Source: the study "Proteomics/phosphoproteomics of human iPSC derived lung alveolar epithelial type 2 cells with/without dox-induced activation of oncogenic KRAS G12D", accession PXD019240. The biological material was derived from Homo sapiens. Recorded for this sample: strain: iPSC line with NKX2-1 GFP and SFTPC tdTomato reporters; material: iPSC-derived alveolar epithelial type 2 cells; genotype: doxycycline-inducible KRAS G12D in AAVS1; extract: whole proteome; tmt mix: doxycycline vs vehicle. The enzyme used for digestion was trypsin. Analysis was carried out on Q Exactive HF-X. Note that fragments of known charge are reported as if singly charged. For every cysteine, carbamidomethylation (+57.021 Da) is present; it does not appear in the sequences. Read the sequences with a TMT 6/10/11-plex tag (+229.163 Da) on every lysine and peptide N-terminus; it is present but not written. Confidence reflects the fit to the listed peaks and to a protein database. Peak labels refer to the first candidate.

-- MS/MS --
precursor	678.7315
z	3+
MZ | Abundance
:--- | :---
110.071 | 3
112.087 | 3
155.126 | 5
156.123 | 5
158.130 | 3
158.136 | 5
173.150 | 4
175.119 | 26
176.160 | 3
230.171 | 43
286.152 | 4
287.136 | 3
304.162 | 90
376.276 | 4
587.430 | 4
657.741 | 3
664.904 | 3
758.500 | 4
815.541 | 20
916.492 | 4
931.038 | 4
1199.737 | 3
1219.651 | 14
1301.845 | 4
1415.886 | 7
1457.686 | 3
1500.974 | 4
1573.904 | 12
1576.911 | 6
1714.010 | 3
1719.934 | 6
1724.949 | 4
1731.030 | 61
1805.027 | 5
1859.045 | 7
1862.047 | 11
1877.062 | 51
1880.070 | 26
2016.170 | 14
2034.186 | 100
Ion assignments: 2034.186 [precursor+], 304.162 [y2+], 1731.030 [b9+], 230.171 [whole tag], 175.119 [y1+], 815.541 [b3+], 1219.651 [y8+], 1415.886 [b6+], 587.430 [b1+], 1301.845 [b5+], 286.152 [y2-H2O+], 287.136 [y2-NH3+], 1714.010 [b9-NH3+], 112.087 [imm(R-NH3)]
Candidate: KLDKENLSDER
ID confidence: firm
PTMs: only the fixed ones
Theoretical neutral mass: 2033.1726 Da
Mass error: +0.1 ppm
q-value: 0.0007
Protein: Regulator of nonsense transcripts 3B (UPF3B, Q9BZI7)
Precursor neutral mass: 2033.173 Da